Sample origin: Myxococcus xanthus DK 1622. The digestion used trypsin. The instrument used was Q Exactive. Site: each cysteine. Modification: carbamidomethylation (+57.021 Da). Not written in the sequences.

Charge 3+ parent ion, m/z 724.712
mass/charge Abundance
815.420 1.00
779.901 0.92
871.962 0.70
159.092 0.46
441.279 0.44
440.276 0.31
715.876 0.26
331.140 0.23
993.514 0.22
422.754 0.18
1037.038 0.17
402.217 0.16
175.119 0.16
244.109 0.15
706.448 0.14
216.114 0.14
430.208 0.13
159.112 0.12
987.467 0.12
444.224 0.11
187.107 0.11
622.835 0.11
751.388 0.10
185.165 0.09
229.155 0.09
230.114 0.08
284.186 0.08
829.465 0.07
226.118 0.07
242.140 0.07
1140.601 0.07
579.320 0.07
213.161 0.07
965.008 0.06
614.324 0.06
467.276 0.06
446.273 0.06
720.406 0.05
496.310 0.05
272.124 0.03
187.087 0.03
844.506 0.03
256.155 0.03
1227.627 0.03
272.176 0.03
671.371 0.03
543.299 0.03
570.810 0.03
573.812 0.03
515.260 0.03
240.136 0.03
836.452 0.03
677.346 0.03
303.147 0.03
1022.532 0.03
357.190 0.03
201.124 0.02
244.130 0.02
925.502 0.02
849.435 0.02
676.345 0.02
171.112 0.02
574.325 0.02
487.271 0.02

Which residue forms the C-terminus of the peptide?
R (arginine).

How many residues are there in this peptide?
20 residues.

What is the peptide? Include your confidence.
VSGWLAGAWSPTDRLELSAR (99%)

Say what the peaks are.
159.092 [W immonium] | 159.112 [a2] | 175.119 [y1] | 187.107 [b2] | 201.124 [internal-LS] | 216.114 [internal-GW-CO] | 226.118 [b3-H2O] | 244.109 [internal-GW] | 244.130 [b3] | 331.140 [internal-SGW] | 357.190 [internal-GWL] | 402.217 [a4] | 422.754 [y7 2+] | 430.208 [b4] | 444.224 [internal-SGWL] | 446.273 [y4] | 543.299 [b5] | 570.810 [y10-NH3 2+] | 579.320 [y10 2+] | 614.324 [b6] | 622.835 [y11 2+] | 671.371 [y6-NH3] | 715.876 [y12 2+] | 751.388 [y13 2+] | 779.901 [y14 2+] | 815.420 [y15 2+] | 844.506 [y7] | 871.962 [y16 2+] | 965.008 [y17 2+] | 993.514 [y18 2+] | 1037.038 [y19 2+] | 1140.601 [y10-NH3] | 1227.627 [y11-NH3]

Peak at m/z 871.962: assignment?
m/z 871.962 is labelled y16 2+, which refers to the last 16 residues (LAGAWSPTDRLELSAR), charge 2+.

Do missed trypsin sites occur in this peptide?
1, after R14.

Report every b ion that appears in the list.
b2, b3, b4, b5 and b6.